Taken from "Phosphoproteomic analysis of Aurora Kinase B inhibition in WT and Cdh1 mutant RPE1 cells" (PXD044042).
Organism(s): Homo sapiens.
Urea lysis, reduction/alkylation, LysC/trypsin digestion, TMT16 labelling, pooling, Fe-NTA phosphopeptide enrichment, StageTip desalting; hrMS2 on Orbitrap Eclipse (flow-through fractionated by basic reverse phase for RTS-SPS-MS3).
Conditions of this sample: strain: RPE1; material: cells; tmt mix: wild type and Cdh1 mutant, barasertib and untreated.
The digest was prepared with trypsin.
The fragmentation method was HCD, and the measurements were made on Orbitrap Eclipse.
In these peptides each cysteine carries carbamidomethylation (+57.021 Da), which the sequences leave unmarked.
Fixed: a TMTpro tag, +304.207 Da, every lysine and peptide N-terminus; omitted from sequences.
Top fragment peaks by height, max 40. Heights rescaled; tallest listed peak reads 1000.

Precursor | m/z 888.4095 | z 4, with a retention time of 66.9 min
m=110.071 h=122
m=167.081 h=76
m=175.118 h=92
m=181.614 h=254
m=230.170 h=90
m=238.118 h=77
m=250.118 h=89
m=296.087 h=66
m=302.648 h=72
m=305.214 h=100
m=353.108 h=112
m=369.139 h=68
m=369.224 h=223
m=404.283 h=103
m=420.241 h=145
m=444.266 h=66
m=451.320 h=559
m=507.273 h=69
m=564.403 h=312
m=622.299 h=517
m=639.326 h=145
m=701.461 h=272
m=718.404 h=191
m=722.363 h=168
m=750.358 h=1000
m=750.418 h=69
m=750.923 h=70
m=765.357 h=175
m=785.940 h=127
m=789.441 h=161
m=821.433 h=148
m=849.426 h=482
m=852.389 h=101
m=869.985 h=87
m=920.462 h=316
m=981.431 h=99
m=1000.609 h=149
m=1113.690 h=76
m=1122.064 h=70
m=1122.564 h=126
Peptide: DSDQVAQS[Phospho]DGEES[Phospho]PAAEEQLLGEHIK (0.99)
Calculated monoisotopic mass: 3549.6046 Da; Precursor error: +1.2 ppm; Matched intensity: 67%; From protein: Protein transport protein Sec31A (SEC31A, O94979); Location: 520-545; Taxon: Homo sapiens; Order not fixed by the main ion series: Q7-S13, P14-A15, E17-Q19, G22-E23
Identified fragments: immonium H at 110.071, whole tag at 305.214, b1 at 420.241, y5^2 at 444.266, y1 at 451.320, b2 at 507.273, y2 at 564.403, b3 at 622.299, y3 at 701.461, a4 at 722.363, b4 at 750.358, y10^2 at 750.418, y10^2 iso1 at 750.923, y11^2 at 785.940, a5 at 821.433, b5 at 849.426, y13^2 at 869.985, b6 at 920.462, y6 at 1000.609, y7 at 1113.690